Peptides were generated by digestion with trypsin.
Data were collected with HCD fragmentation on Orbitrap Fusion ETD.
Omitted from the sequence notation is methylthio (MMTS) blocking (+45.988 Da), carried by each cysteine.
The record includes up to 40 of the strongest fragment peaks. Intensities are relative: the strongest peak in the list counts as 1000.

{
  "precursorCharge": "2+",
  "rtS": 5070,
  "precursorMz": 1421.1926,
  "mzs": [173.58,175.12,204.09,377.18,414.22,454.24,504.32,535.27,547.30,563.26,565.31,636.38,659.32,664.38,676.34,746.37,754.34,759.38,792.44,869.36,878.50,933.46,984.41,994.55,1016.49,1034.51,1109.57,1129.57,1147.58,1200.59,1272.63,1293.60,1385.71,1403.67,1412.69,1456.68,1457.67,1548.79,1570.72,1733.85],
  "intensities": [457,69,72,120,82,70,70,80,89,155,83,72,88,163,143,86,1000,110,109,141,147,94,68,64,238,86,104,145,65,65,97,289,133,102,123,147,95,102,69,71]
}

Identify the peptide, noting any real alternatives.
HGGLSLVQTTDYIYPIVDDPYMMGR
How sure: 0.90

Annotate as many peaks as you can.
mz,ion
175.12,y1
754.34,y6
869.36,y7
984.41,y8
1293.60,y11
1456.68,y12
565.31,b6
664.38,b7
792.44,b8
994.55,b10
1109.57,b11
1272.63,b12
1385.71,b13
1548.79,b14
547.30,b6-H2O
636.38,a7
1412.69,prec-NH3++